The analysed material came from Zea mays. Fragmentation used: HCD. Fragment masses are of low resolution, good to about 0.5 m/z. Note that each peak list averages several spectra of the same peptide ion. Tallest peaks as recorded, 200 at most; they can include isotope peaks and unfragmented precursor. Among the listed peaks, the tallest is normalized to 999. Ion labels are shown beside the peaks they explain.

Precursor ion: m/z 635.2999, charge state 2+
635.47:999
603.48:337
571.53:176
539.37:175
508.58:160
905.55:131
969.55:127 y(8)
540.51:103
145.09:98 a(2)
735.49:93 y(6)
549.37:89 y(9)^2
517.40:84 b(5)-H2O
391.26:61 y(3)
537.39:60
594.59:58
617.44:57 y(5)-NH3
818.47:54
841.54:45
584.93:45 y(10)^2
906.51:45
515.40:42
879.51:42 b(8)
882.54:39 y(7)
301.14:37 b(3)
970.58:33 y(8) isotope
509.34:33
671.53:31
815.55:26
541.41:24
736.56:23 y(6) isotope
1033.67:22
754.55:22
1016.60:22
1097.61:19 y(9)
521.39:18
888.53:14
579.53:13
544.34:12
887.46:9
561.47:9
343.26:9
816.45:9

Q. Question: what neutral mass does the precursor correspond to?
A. (m/z − 1.00728) × 2 = 1268.585 Da.

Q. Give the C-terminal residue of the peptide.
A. K, lysine.

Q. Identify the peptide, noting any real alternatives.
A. TAQSM(ox)TSRPM(ox)K [confident, 99%]

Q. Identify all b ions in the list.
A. b3 and b8.

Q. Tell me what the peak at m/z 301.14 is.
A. m/z 301.14 is due to b(3), that is, the first 3 residues (TAQ), charge 1+.

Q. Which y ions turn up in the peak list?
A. y3, y6, y7, y8, y9 and y10.